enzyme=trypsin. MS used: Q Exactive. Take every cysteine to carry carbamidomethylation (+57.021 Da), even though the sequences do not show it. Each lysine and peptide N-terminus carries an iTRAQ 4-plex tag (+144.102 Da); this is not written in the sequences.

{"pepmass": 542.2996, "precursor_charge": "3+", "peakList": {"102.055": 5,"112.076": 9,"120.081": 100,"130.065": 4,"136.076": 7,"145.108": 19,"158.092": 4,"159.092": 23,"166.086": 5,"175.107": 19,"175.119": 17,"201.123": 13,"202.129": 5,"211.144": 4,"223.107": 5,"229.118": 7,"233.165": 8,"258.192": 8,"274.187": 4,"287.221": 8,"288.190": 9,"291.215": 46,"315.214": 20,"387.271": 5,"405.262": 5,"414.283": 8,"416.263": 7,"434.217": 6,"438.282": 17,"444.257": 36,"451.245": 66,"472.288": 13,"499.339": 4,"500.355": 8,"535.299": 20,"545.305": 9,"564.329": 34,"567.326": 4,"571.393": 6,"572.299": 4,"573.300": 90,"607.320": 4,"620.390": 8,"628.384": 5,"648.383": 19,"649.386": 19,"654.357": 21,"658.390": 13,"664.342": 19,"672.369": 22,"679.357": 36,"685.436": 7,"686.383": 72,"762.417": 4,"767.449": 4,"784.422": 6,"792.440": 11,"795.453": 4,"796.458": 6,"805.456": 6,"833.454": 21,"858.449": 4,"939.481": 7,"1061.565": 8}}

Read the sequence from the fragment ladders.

Neutral mass 1623.877 Da (precursor m/z 542.2996, 3+).

y ladder (C-terminus first), start = water + proton (19.018):
y1 291.215: +272.197 = K(+144.10)
y2 451.245: +160.030 = C(+57.02)
y3 564.329: +113.084 = L/I
y4 679.357: +115.028 = D
y5 792.440: +113.083 = L/I
Subtracting the last y ion from MH+: 832.44 = a gap, left open

b-ion series, N-terminus onward, starting at 1.007 (a proton):
b1 202.129: +201.122 = G with the terminal +144.10
b2 315.214: +113.085 = L/I
b3 444.257: +129.043 = E
b4 573.300: +129.043 = E
b5 686.383: +113.083 = L/I
b6 833.454: +147.071 = F
b8 1061.565: +228.111 = a gap (could be D + L/I, or E + V, or M + P, in either order)
MH+ less water exceeds the last b ion by 545.31, corresponding to a gap, left open

The matching peptide is GIEELFLDLCK; 1623.879 Da is its calculated mass. Caveat: nothing in these steps tells L from I.

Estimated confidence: confident, 99%
Identified fragments:
102.055	immonium E
120.081	immonium F
145.108	cleaved tag
201.123	internal-LD-CO
202.129	b1
229.118	internal-LD
274.187	y1-NH3
287.221	a2
291.215	y1
315.214	b2
416.263	a3
434.217	y2-NH3
444.257	b3
451.245	y2
545.305	a4
564.329	y3
573.300	b4
658.390	a5
679.357	y4
686.383	b5
792.440	y5
805.456	a6
833.454	b6
1061.565	b8